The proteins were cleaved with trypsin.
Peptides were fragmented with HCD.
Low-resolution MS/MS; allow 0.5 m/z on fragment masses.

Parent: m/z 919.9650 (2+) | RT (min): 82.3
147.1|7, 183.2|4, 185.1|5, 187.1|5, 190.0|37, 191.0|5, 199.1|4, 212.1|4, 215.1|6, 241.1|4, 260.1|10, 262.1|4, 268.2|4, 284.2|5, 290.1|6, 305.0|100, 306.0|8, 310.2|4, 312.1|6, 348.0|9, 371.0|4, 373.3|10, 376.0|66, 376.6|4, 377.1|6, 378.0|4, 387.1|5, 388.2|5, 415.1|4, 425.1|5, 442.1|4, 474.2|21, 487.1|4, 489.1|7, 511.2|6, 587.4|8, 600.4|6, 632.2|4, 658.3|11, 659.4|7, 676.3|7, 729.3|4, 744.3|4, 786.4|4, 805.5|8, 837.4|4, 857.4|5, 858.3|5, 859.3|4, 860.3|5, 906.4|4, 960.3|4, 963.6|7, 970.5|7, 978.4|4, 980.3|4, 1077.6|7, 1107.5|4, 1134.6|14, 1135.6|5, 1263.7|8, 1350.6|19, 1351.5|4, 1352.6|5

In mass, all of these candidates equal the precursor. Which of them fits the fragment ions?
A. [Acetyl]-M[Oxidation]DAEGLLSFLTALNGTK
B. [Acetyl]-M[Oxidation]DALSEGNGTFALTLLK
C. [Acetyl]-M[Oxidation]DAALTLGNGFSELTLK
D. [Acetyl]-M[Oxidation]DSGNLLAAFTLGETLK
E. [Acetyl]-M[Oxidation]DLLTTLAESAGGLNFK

Best fit: B
The b and y ions that match come to 5 for A, 19 for B, 7 for C, 6 for D and 4 for E.

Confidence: 99%
Peak labels: [(305.0, "b2"), (376.0, "b3"), (190.0, "b1"), (474.2, "y4"), (1350.6, "y13"), (1134.6, "y11"), (658.3, "y6"), (260.1, "y2"), (373.3, "y3"), (348.0, "a3"), (1263.7, "y12"), (587.4, "y5"), (805.5, "y7"), (1077.6, "y10"), (489.1, "b4"), (963.6, "y9"), (147.1, "y1"), (858.3, "b8-H2O"), (1135.6, "y11 iso1"), (744.3, "b7-H2O"), (1351.5, "y13 iso1"), (906.4, "y8")]